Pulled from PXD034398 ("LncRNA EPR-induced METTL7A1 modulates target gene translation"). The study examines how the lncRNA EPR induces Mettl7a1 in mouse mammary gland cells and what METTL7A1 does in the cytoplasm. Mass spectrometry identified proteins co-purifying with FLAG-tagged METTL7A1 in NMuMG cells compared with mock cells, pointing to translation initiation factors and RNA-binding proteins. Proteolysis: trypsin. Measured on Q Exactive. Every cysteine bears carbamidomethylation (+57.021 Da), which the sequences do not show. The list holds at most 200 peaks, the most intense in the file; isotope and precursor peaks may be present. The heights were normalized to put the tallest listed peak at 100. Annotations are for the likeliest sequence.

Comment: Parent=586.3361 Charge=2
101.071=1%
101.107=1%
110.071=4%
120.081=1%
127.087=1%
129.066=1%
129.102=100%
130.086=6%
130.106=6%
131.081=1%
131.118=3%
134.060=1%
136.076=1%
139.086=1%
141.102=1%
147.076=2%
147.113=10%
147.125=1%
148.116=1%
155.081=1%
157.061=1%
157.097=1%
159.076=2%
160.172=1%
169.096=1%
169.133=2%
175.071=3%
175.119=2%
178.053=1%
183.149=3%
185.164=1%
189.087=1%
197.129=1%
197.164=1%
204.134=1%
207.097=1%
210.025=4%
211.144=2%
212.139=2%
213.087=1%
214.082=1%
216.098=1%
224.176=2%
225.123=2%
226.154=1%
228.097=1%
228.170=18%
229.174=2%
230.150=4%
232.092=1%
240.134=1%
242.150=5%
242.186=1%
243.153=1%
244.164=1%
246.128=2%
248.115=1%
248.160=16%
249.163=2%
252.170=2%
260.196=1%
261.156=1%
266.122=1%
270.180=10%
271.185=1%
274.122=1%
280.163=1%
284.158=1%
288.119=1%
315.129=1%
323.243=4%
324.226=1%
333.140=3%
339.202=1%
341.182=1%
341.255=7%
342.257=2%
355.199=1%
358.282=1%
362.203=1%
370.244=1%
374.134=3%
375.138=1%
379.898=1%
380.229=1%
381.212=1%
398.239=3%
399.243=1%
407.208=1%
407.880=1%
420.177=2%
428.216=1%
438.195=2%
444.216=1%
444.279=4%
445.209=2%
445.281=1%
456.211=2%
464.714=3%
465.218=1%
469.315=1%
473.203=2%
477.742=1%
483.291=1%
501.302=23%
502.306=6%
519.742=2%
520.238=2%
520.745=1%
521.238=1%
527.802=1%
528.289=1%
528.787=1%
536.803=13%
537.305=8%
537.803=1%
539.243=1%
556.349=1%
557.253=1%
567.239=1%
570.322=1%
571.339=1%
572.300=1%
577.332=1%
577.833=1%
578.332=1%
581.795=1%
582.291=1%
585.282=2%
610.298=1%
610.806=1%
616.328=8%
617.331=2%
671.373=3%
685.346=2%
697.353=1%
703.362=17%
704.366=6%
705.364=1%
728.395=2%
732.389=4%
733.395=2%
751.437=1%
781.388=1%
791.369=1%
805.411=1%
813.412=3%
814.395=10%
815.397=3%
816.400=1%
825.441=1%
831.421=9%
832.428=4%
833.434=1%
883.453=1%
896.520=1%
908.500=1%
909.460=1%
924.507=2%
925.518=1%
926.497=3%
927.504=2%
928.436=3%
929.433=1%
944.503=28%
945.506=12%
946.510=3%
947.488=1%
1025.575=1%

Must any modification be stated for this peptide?
Yes, it is modified: deamidation on N6.

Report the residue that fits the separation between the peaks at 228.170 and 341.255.
It works out to 113.085, which fits leucine or isoleucine (L/I) (residue mass 113.084).

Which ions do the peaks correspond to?
147.113: y1 +K, 248.160: y2 +T, 444.279: y4 +PV, 501.302: y5 +G, 616.328: y6 +N[Deamidated], 703.362: y7 +S, 831.421: y8 +Q, 944.503: y9 +L, 536.803: y10^2+ +K, 228.170: b2 +VK, 341.255: b3 +L, 469.315: b4 +Q, 556.349: b5 +S, 671.373: b6 +N[Deamidated], 728.395: b7 +G, 825.441: b8 +P, 924.507: b9 +V, 129.102: y1-H2O, 130.086: y1-NH3, 230.150: y2-H2O, 483.291: y5-H2O, 242.150: y5-H2O^2+, 685.346: y7-H2O, 813.412: y8-H2O, 814.395: y8-NH3, 407.208: y8-H2O^2+, 926.497: y9-H2O, 527.802: y10-H2O^2+, 528.289: y10-NH3^2+, 211.144: b2-NH3, 323.243: b3-H2O, 324.226: b3-NH3, 896.520: a9, 577.332: precursor-H2O^2+, 127.087: int(GP-CO), 155.081: int(GP), 169.133: int(PV-CO), 197.129: int(PV), 216.098: int(QS), 242.186: int(KL), 355.199: int(GPVT), 370.244: int(KLQ), 101.071: Q immonium, 101.107: K immonium, 130.106: y1-H2O iso1, 148.116: y1 iso1, 229.174: b2 iso1, 249.163: y2 iso1, 342.257: b3 iso1, 445.281: y4 iso1, 502.306: y5 iso1, 528.787: y10-NH3^2+ iso1, 537.305: y10^2+ iso1, 537.803: y10^2+ iso2, 577.833: precursor-H2O^2+ iso1, 578.332: precursor-H2O^2+ iso2, 617.331: y6 iso1, 704.366: y7 iso1, 705.364: y7 iso2, 815.397: y8-NH3 iso1, 816.400: y8-NH3 iso2, 832.428: y8 iso1, 833.434: y8 iso2, 925.518: b9 iso1, 927.504: y9-H2O iso1, 945.506: y9 iso1, 946.510: y9 iso2

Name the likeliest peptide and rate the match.
VKLQSN[Deamidated]GPVTK, 0.99

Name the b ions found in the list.
b2, b3, b4, b5, b6, b7, b8 and b9.

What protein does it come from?
Nucleolar and coiled-body phosphoprotein 1 (Nolc1, E9Q5C9), residues 67 to 77.

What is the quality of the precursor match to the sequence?
The calculated m/z comes out at 586.3377, for an error of -2.7 ppm.